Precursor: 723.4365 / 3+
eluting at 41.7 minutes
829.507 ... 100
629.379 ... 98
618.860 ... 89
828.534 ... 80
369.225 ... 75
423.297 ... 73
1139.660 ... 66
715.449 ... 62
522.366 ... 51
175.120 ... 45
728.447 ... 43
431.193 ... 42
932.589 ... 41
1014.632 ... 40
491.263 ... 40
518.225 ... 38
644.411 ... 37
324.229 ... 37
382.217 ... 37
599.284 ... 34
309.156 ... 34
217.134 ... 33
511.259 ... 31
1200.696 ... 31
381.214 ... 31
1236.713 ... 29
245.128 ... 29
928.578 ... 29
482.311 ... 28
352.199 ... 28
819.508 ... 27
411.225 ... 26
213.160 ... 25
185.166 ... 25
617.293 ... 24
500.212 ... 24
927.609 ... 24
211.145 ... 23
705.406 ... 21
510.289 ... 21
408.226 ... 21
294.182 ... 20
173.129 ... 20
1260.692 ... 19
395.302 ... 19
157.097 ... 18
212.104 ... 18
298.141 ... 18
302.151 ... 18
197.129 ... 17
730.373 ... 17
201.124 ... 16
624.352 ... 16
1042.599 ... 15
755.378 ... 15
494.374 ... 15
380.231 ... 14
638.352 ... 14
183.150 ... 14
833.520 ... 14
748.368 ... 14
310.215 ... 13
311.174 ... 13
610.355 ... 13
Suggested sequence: VPILVPAELPPNVTVFIPPR [99%]
Mods: none
Calculated monoisotopic mass: 2167.2769 Da
Mass error: +5.0 ppm
Share of listed intensity explained: 50%
Backbone bonds with an ion: 12 of 19
Order not fixed by the main ion series: V1-P2, P6-L9, N12-T14
Marked peaks:
* 173.13 = internal VT-CO
* 175.12 = y_1
* 183.15 = internal PI-CO
* 185.17 = internal LV-CO
* 197.13 = b_2
* 201.12 = internal VT
* 211.15 = internal PI
* 212.10 = internal PN
* 213.16 = internal LV
* 298.14 = internal PAE
* 309.16 = internal PPN
* 310.22 = b_3
* 311.17 = internal PNV
* 324.23 = internal PIL
* 352.20 = y_3-NH3
* 369.23 = y_3
* 395.30 = a_4
* 408.23 = internal PPNV
* 411.23 = internal PAEL
* 423.30 = b_4
* 482.31 = y_4
* 494.37 = a_5
* 522.37 = b_5
* 618.86 = y_11++
* 629.38 = y_5
* 728.45 = y_6
* 932.59 = b_9
* 1042.60 = y_9
* 1139.66 = y_10
* 1236.71 = y_11

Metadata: The biological material was derived from Ursus arctos arctos. Experimental condition: material: blood plasma (EDTA); extract: 50K MWCO filter permeate. The protease here was trypsin. Instrument and fragmentation method: Q Exactive HF, HCD.